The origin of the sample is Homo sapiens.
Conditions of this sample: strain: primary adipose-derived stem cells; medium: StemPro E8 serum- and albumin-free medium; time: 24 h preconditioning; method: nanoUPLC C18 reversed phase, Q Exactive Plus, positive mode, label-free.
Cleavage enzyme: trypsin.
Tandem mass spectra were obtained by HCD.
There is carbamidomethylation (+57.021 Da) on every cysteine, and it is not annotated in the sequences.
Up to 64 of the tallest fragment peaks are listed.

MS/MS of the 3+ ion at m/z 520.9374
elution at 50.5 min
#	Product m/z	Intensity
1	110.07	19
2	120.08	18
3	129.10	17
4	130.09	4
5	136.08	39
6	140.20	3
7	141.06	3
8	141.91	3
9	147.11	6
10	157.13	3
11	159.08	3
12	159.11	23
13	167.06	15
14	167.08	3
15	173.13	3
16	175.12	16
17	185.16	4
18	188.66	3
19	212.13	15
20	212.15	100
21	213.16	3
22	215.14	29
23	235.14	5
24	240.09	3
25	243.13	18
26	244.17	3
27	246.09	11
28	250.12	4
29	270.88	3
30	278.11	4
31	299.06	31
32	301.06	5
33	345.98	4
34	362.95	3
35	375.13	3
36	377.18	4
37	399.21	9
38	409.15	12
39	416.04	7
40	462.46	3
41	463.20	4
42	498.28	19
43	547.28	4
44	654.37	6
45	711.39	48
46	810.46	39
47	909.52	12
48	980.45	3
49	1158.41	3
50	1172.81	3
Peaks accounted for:
  110.07 immonium H
  136.08 immonium Y
  175.12 y1
  215.14 a2
  243.13 b2
  246.09 int MN
  250.12 int NY-CO
  278.11 int NY
  375.13 int EMN
  377.18 int NYV
  399.21 y3
  409.15 int MNY
  498.28 y4
  654.37 y6
  711.39 y7
  810.46 y8
  909.52 y9
Candidate sequences:
#1 LEMNYVVGGVVSHR via the M+1 peak (0.90)
PTMs: none
Molecular formula: C68H110N20O20S
Protein's organism: Homo sapiens
Precursor neutral mass: 1559.790 Da (M+1 peak)
Stretches of unproven order: L1-E2, M3-Y5, G9-V10, S12-H13